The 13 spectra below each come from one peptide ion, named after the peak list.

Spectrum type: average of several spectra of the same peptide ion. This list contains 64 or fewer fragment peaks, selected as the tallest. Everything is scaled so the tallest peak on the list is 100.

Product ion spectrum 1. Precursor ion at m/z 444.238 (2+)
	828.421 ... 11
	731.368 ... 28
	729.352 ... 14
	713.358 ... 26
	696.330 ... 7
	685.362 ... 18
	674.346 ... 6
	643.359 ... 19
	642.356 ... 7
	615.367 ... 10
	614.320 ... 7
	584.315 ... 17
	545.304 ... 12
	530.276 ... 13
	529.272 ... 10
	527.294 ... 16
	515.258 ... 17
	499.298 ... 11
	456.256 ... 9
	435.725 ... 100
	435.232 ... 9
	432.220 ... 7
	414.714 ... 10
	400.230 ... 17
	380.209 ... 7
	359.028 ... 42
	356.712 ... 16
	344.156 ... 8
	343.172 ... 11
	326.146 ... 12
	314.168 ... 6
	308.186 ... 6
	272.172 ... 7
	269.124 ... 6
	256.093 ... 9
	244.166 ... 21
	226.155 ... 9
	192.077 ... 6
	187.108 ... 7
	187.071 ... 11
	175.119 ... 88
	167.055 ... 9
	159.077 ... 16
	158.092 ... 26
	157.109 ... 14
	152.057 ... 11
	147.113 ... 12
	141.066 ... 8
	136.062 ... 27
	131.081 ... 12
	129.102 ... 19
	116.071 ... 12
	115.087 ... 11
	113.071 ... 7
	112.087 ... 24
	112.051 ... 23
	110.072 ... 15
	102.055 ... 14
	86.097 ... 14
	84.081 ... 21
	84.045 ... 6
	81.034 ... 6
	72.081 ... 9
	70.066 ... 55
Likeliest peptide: RGELAGER - confident, 99%
Mods: none
Matched intensity: 47%
What each peak is:
84.045  immonium E-H2O
86.097  immonium L/I
102.055  immonium E
112.087  immonium R-NH3
157.109  y(1)-H2O
158.092  y(1)-NH3
175.119  y(1)
314.168  int(ELA)
326.146  b(3)-NH3
343.172  b(3)
344.156  y(3)-NH3
432.220  y(4)
435.232  precursor-H2O 2+
435.725  precursor-NH3 2+
456.256  b(4)
499.298  a(5)
527.294  b(5)
545.304  y(5)
584.315  b(6)
674.346  y(6)
685.362  a(7)
696.330  b(7)-NH3
713.358  b(7)
731.368  y(7)

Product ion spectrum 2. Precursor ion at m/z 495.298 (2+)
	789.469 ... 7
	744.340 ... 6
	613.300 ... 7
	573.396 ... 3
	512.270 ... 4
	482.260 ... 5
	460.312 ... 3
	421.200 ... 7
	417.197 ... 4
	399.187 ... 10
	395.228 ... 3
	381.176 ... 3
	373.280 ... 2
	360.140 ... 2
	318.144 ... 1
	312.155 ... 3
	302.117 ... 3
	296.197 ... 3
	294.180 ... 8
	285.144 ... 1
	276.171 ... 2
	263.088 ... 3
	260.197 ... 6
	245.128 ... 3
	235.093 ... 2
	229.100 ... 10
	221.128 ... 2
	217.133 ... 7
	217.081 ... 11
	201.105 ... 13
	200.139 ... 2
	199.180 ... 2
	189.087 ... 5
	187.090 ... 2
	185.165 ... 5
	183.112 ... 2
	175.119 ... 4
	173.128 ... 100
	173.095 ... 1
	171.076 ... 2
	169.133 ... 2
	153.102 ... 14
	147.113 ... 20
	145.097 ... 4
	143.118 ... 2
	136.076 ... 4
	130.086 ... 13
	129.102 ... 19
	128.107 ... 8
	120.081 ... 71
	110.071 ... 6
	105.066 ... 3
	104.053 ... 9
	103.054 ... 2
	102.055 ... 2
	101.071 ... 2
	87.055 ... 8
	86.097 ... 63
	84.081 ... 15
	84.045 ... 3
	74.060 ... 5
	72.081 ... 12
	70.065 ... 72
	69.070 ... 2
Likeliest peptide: SISELSLIK - confident, 99%
Mods: none
Matched intensity: 44%
What each peak is:
84.045  immonium E-H2O
84.081  immonium K-NH3
86.097  immonium L/I
102.055  immonium E
129.102  y(1)-H2O
130.086  y(1)-NH3
147.113  y(1)
173.128  a(2)
183.112  b(2)-H2O
260.197  y(2)
373.280  y(3)
399.187  b(4)-H2O
417.197  b(4)
460.312  y(4)
512.270  b(5)-H2O
573.396  y(5)
789.469  y(7)

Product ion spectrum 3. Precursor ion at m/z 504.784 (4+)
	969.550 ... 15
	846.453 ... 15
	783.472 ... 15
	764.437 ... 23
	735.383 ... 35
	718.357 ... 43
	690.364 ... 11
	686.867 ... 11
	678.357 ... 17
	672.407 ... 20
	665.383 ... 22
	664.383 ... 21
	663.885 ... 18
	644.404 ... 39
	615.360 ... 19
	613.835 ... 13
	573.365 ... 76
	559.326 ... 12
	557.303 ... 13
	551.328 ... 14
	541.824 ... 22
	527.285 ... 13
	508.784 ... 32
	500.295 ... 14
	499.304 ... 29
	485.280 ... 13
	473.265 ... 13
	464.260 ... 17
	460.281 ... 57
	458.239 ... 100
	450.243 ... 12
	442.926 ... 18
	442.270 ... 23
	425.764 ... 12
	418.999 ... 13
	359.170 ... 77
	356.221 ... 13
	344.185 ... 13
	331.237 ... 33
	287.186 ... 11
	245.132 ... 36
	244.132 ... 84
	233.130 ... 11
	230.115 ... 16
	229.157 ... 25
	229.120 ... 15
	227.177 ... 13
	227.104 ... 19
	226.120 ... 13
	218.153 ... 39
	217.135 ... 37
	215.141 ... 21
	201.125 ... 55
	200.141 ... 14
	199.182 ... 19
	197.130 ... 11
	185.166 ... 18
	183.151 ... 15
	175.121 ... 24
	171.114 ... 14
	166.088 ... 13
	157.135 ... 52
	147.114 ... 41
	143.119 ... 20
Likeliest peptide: RSDVPYKVAINEAIELAK - confident, 99%
Mods: none
Matched intensity: 51%
Protein match: Transcription antitermination protein NusB (nusB, P0A780)
Position in protein: 95-112
What each peak is:
143.119  int(VA-CO)
147.114  y(1)
171.114  int(VA)
197.130  int(VP)
200.141  y(2)-H2O
201.125  y(2)-NH3
218.153  y(2)
287.186  y(5) 2+
331.237  y(3)
356.221  int(IEL)
359.170  b(3)
442.270  y(4)-H2O
458.239  b(4)
460.281  y(4)
464.260  b(8)-H2O 2+
473.265  b(8) 2+
508.784  b(9) 2+
559.326  int(PYKVA)
573.365  y(5)
613.835  b(11)-NH3 2+
644.404  y(6)
672.407  int(PYKVAI)
678.357  b(12)-NH3 2+
686.867  b(12) 2+
690.364  a(6)
718.357  b(6)
846.453  b(7)

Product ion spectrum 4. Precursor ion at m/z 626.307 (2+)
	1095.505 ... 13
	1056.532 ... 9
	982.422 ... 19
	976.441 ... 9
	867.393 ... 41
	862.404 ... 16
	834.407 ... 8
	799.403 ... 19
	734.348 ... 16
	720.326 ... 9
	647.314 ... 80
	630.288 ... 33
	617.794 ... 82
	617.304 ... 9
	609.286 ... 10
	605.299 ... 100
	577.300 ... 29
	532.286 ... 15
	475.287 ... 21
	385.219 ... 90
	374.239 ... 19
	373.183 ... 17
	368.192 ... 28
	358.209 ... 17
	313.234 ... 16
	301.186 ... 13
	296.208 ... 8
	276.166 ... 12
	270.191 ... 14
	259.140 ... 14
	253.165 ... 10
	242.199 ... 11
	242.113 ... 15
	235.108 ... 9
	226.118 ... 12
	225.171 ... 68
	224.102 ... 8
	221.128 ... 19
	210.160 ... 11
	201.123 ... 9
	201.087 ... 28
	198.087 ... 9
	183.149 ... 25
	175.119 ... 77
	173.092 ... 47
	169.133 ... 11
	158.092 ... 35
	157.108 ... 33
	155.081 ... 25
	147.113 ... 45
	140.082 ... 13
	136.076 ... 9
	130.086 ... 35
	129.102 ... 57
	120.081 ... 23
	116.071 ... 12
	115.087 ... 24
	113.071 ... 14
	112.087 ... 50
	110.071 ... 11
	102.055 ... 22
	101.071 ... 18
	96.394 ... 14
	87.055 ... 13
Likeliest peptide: RIDFDSQNTR - confident, 99%
Mods: none
Matched intensity: 56%
What each peak is:
87.055  immonium N
101.071  immonium Q
112.087  immonium R-NH3
120.081  immonium F
157.108  y(1)-H2O
158.092  y(1)-NH3
175.119  y(1)
242.199  a(2)
253.165  b(2)-NH3
259.140  y(2)-NH3
270.191  b(2)
276.166  y(2)
368.192  b(3)-NH3
373.183  y(3)-NH3
385.219  b(3)
532.286  b(4)
605.299  y(5)
617.304  precursor-H2O 2+
617.794  precursor-NH3 2+
630.288  b(5)-NH3
647.314  b(5)
720.326  y(6)
734.348  b(6)
834.407  a(7)
862.404  b(7)
867.393  y(7)
976.441  b(8)
982.422  y(8)
1095.505  y(9)

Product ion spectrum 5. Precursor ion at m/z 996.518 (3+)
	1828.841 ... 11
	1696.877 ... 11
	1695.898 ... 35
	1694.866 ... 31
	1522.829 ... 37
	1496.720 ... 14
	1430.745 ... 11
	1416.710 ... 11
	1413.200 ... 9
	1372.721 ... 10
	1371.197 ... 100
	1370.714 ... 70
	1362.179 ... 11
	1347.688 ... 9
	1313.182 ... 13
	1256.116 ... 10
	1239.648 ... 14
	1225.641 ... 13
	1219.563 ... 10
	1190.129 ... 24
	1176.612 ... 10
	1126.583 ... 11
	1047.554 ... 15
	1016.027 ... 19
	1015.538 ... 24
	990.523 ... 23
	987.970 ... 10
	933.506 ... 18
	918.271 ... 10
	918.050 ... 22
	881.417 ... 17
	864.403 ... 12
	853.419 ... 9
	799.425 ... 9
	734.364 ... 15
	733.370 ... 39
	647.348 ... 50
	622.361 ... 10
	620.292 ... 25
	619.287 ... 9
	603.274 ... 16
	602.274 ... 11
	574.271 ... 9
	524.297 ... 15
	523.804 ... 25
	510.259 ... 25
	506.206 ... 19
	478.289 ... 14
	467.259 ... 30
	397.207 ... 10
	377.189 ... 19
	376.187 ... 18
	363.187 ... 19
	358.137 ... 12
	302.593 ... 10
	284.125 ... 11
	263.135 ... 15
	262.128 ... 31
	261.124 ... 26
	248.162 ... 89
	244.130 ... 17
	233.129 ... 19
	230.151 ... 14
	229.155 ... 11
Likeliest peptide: RHALPMINILTFDGDIRESAQVFDTK - probable, 90%
Mods: none
Matched intensity: 58%
Protein match: Valine--tRNA ligase (valS, P07118)
Position in protein: 292-317
What each peak is:
230.151  y(2)-H2O
248.162  y(2)
363.187  y(3)
467.259  b(8) 2+
478.289  b(4)
510.259  y(4)
523.804  b(9) 2+
524.297  b(9) 2+ isotope
622.361  b(11)-NH3 2+
647.348  y(11) 2+
733.370  y(13) 2+
864.403  y(15) 2+
933.506  b(8)
990.523  precursor-H2O 3+
1190.129  b(21) 2+
1239.648  b(22) 2+
1313.182  b(23) 2+
1347.688  y(24) 2+
1362.179  b(24)-NH3 2+
1370.714  b(24) 2+
1371.197  b(24) 2+ isotope
1522.829  b(13)
1694.866  b(15)
1695.898  b(15) isotope
1696.877  b(15) 2nd isotope
1828.841  y(16)

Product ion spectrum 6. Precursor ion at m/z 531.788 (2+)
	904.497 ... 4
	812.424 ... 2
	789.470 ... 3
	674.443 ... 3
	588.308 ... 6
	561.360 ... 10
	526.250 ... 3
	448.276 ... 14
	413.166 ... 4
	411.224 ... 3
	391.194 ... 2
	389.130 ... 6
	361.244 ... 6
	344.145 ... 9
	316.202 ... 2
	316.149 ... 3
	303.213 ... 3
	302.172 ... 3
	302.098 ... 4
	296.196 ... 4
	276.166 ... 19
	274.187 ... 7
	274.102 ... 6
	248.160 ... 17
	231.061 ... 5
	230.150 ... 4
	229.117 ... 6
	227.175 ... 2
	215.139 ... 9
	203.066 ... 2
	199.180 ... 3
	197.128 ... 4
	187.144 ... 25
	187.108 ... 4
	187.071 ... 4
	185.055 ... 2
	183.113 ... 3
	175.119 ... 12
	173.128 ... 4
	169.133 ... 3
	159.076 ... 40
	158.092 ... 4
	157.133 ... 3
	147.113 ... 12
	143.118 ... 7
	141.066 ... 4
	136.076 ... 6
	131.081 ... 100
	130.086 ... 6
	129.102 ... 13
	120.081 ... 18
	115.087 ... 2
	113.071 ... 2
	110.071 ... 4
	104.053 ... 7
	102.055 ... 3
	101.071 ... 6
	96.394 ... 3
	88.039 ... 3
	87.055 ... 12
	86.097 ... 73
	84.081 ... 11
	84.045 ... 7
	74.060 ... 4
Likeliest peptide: SADDIISLTK - confident, 99%
Mods: none
Matched intensity: 71%
What each peak is:
74.060  immonium T
84.081  immonium K-NH3
86.097  immonium L/I
88.039  immonium D
129.102  y(1)-H2O
130.086  y(1)-NH3
131.081  a(2)
141.066  b(2)-H2O
147.113  y(1)
159.076  b(2)
187.071  int(AD)
187.144  int(LT-CO)
197.128  int(LT-H2O)
199.180  int(II-CO)
203.066  int(DD-CO)
215.139  int(LT)
227.175  int(II)
229.117  int(DI)
230.150  y(2)-H2O
231.061  int(DD)
248.160  y(2)
274.102  b(3)
302.098  int(ADD)
302.172  int(SLT)
344.145  int(DDI)
361.244  y(3)
389.130  b(4)
448.276  y(4)
561.360  y(5)
674.443  y(6)
789.470  y(7)
904.497  y(8)

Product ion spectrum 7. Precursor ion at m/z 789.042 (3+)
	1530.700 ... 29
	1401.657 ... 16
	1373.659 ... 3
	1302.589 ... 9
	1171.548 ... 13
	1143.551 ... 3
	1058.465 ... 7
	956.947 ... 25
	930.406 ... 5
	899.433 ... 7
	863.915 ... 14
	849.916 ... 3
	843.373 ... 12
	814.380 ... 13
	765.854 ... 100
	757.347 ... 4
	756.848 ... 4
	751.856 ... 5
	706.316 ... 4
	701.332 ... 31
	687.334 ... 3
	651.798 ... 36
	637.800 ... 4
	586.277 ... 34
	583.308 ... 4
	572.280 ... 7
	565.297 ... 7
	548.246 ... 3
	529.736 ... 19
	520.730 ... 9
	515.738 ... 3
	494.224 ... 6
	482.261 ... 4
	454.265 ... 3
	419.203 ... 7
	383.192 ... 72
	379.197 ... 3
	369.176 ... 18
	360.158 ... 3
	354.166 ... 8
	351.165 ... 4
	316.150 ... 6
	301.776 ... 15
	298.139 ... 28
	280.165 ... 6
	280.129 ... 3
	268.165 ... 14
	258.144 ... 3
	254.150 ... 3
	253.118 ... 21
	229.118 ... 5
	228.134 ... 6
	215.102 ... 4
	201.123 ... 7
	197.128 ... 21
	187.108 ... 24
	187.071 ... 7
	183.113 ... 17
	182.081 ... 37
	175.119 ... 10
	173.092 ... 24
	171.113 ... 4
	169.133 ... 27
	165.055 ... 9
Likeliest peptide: RFDETGHSQIMVEPVADVTAY - confident, 99%
Mods: none
Matched intensity: 87%
Protein match: UTP--glucose-1-phosphate uridylyltransferase (galU, P0AEP3)
Position in protein: 158-178
What each peak is:
169.133  int(PV-CO)
171.113  int(VA)
173.092  int(TA)
182.081  y(1)
183.113  int(VT-H2O)
187.071  int(AD)
187.108  int(DV-CO)
197.128  int(PV)
201.123  int(VT)
215.102  int(DV)
229.118  int(VE)
253.118  y(2)
268.165  int(PVA)
298.139  int(DVT-H2O)
316.150  int(DVT)
354.166  y(3)
360.158  int(MVE)
383.192  int(PVAD)
419.203  b(3)
482.261  int(PVADV)
520.730  b(9)-H2O 2+
529.736  b(9) 2+
548.246  b(4)
583.308  int(PVADVT)
586.277  b(10) 2+
651.798  b(11) 2+
701.332  b(12) 2+
706.316  b(6)
756.848  b(13)-H2O 2+
757.347  b(13)-NH3 2+
765.854  b(13) 2+
814.380  b(14) 2+
843.373  b(7)
849.916  y(16)-H2O 2+
863.915  b(15) 2+
899.433  b(16) 2+
930.406  b(8)
956.947  b(17) 2+
1058.465  b(9)
1143.551  a(10)
1171.548  b(10)
1302.589  b(11)
1373.659  a(12)
1401.657  b(12)
1530.700  b(13)

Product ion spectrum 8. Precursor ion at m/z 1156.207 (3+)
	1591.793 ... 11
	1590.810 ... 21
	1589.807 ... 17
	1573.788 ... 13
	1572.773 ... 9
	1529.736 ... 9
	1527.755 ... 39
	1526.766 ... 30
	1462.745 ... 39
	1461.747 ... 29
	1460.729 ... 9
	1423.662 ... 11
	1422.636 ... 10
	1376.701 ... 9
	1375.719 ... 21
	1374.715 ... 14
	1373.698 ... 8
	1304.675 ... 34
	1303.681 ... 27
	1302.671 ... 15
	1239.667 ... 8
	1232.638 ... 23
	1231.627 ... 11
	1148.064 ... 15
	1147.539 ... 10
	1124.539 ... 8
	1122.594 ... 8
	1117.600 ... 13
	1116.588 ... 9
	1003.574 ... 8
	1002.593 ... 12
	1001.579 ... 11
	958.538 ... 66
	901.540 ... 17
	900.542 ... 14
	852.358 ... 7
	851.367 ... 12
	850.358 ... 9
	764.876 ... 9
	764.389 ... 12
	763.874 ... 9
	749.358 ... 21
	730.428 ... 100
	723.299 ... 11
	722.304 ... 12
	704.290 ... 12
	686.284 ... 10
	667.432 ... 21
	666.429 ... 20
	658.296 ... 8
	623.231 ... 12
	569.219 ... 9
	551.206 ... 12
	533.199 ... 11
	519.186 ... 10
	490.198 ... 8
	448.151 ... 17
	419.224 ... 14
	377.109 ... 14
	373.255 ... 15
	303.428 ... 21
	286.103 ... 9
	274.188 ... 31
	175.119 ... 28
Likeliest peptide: SATDAAN(deam)AAQN(deam)RASTTMDVQSAADDTGLPM(ox)LVVR - probable, 90%
Mods: deamidation on N7, deamidation on N11 and oxidation on M30
Matched intensity: 27%
Protein match: Outer membrane protein assembly factor BamC (bamC, P0A903)
Position in protein: 212-245
What each peak is:
175.119  y(1)
274.188  y(2)
373.255  y(3)
666.429  y(6)-CH4SO
730.428  y(6)
900.542  y(8)
1001.579  y(9)
1002.593  y(9) isotope
1116.588  y(10)
1147.539  y(22) 2+
1231.627  y(11)
1302.671  y(12)
1373.698  y(13)
1460.729  y(14)

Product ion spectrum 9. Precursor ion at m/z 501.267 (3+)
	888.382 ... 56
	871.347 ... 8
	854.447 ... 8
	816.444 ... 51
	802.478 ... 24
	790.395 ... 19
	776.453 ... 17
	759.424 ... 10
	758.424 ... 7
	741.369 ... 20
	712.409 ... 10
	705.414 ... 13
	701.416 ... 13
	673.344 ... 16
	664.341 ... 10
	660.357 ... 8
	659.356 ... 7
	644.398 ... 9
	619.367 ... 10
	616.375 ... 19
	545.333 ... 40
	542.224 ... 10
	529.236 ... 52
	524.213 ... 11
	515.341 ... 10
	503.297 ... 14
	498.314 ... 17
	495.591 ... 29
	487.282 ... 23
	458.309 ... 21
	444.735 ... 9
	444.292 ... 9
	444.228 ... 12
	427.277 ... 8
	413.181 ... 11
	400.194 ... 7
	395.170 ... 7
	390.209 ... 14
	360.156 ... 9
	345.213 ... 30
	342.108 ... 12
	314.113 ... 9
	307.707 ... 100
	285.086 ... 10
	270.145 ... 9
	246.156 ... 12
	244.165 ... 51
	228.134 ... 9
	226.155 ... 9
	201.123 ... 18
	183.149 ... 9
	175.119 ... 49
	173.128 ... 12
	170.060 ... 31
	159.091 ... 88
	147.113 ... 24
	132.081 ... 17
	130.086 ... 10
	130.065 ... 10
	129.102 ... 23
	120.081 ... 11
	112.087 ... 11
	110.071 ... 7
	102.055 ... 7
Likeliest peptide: RENEPFDVALRR - confident, 99%
Mods: none
Matched intensity: 35%
Protein match: Small ribosomal subunit protein bS21 (rpsU, P68679)
Position in protein: 7-18
What each peak is:
102.055  immonium E
112.087  immonium R-NH3
120.081  immonium F
175.119  y(1)
307.707  y(5) 2+
360.156  int(PFD)
400.194  b(3)
427.277  y(3)-NH3
487.282  y(8) 2+
495.591  precursor-NH3 3+
498.314  y(4)-NH3
515.341  y(4)
529.236  b(4)
664.341  b(11) 2+
673.344  y(11) 2+
712.409  y(6)-NH3
888.382  b(7)

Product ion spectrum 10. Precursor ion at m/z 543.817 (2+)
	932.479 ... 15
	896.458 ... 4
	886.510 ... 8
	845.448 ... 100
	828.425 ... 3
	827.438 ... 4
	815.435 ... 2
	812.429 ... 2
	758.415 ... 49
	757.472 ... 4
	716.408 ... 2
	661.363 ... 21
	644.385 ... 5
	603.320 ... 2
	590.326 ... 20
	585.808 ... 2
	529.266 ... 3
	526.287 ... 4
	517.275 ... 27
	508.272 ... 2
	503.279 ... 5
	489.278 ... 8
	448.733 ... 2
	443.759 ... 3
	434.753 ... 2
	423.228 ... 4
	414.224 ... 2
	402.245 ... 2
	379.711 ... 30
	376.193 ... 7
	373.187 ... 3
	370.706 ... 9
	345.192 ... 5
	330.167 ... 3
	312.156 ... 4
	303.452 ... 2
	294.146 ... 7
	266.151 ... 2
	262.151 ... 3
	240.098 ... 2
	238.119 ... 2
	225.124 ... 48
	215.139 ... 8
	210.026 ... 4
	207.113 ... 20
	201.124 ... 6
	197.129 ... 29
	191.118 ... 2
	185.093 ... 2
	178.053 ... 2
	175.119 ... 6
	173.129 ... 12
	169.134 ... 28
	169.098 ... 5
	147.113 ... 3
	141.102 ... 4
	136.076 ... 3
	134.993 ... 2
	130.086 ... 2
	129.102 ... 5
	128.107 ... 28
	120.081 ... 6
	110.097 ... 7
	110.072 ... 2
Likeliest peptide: SIEINKLNR - probable, 90%
Mods: none
Matched intensity: 9%
Protein match: Serine transporter SdaC (sdaC, P0AAD6)
Position in protein: 342-350
What each peak is:
173.129  a(2)
175.119  y(1)
201.124  b(2)
312.156  b(3)-H2O
330.167  b(3)
402.245  y(3)
434.753  y(7)-H2O 2+
443.759  y(7) 2+
644.385  y(5)
757.472  y(6)
886.510  y(7)

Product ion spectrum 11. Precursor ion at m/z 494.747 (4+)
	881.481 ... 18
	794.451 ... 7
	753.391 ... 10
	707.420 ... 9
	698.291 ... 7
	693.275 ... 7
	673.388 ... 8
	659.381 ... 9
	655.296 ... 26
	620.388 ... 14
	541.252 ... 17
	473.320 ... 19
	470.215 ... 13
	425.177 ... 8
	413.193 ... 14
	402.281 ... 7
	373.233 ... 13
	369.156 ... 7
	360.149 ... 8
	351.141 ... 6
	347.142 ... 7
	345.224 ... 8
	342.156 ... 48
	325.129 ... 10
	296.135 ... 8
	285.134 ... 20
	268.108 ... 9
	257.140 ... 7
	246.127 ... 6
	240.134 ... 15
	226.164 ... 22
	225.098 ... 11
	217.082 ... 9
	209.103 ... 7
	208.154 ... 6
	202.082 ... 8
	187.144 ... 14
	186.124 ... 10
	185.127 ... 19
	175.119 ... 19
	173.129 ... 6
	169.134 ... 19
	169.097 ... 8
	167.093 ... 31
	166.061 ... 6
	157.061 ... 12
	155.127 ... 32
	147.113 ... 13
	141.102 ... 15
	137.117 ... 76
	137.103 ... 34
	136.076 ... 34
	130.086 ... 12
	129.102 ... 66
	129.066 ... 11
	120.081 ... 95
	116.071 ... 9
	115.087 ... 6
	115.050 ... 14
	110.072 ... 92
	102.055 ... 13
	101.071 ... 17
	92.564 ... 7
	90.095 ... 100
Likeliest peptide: SNC(cam)ISHAEPVSSSFAVRK - probable, 90%
Mods: carbamidomethylation on C3
Matched intensity: 32%
Protein match: Aspartate carbamoyltransferase regulatory chain (pyrI, P0A7F3)
Position in protein: 112-129
What each peak is:
102.055  immonium E
110.072  immonium H
120.081  immonium F
129.102  y(1)-H2O
130.086  y(1)-NH3
147.113  y(1)
202.082  b(2)
296.135  int(SHA)
402.281  y(3)
425.177  int(SHAE)
473.320  y(4)
620.388  y(5)
707.420  y(6)
794.451  y(7)
881.481  y(8)

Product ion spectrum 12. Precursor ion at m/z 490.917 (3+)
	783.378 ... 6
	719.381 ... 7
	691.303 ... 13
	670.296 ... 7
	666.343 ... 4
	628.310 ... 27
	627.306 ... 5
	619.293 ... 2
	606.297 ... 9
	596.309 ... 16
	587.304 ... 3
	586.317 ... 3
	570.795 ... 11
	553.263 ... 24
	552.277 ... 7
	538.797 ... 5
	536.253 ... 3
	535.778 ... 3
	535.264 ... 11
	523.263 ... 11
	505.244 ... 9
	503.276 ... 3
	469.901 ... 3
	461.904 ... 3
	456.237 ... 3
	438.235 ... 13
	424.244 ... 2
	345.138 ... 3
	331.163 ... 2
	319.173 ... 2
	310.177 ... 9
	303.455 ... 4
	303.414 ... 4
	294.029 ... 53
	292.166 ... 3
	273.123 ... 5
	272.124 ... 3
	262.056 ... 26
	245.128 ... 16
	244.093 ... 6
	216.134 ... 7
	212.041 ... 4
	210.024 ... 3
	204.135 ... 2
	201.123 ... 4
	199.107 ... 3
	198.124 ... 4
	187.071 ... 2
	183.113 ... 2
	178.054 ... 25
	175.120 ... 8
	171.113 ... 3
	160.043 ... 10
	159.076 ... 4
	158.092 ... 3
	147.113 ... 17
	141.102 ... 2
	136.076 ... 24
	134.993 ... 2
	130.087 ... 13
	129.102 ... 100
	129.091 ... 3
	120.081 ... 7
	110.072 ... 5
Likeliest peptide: SKDAGTKLM(ox)GFSGR - confident, 99%
Mods: oxidation on M9
Matched intensity: 27%
Protein match: NADH-quinone oxidoreductase subunit F (nuoF, P31979)
Position in protein: 242-255
What each peak is:
120.081  immonium F
158.092  y(1)-NH3
175.120  y(1)
198.124  b(2)-H2O
199.107  b(2)-NH3
216.134  b(2)
244.093  int(DAG)
272.124  b(6)-NH3 2+
319.173  y(3)
331.163  b(3)
345.138  int(DAGT)
424.244  y(8)-CH4SO 2+
456.237  y(8) 2+
461.904  y(13) 3+
505.244  y(5)-H2O
523.263  y(5)
538.797  y(11)-CH4SO 2+
570.795  y(11) 2+
596.309  y(12)-CH4SO 2+
606.297  y(6)-CH4SO
619.293  y(12)-H2O 2+
628.310  y(12) 2+
670.296  y(6)
719.381  y(7)-CH4SO
783.378  y(7)

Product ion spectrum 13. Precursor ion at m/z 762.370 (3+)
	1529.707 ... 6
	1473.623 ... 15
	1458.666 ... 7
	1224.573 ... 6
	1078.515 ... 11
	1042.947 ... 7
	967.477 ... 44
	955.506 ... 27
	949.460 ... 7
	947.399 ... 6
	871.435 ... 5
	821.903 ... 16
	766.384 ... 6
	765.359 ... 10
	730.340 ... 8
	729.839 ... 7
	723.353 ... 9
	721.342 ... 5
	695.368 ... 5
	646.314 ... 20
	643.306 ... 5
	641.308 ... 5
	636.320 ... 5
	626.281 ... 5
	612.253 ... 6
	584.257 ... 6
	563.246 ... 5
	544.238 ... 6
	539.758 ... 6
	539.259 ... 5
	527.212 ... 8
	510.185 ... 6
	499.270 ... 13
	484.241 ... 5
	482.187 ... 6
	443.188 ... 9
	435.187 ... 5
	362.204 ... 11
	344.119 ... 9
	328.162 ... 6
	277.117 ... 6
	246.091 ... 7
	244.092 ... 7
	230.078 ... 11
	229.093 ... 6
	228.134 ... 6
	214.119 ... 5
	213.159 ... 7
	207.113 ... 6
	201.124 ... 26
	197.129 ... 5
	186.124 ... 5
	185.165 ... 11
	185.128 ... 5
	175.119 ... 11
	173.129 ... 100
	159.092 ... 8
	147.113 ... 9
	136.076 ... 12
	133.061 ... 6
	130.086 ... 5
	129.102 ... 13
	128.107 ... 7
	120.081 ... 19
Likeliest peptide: SLDNNVIASFEQPFSHHGGTK - confident, 99%
Mods: none
Matched intensity: 70%
What each peak is:
120.081  immonium F
129.102  y(1)-H2O
130.086  y(1)-NH3
147.113  y(1)
173.129  a(2)
185.128  int(IA)
185.165  int(VI-CO)
186.124  int(NV-CO)
201.124  b(2)
213.159  int(VI)
214.119  int(NV)
229.093  int(NN)
230.078  int(DN)
277.117  int(FE)
328.162  int(NNV)
344.119  int(DNN)
362.204  y(4)
435.187  int(ASFE)
443.188  int(DNNV)
484.241  y(9) 2+
499.270  y(5)
527.212  b(5)-NH3
539.259  y(10)-H2O 2+
539.758  y(10)-NH3 2+
544.238  b(5)
626.281  b(6)-NH3
636.320  y(6)
643.306  b(6)
723.353  y(7)
729.839  y(13) 2+
730.340  y(13) 2+ isotope
765.359  y(14) 2+
821.903  y(15) 2+
871.435  y(16) 2+
949.460  y(9)-H2O
967.477  y(9)
1078.515  y(10)-NH3
1224.573  y(11)
1458.666  y(13)
1529.707  y(14)

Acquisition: organism=Escherichia coli. The fragmentation method was HCD.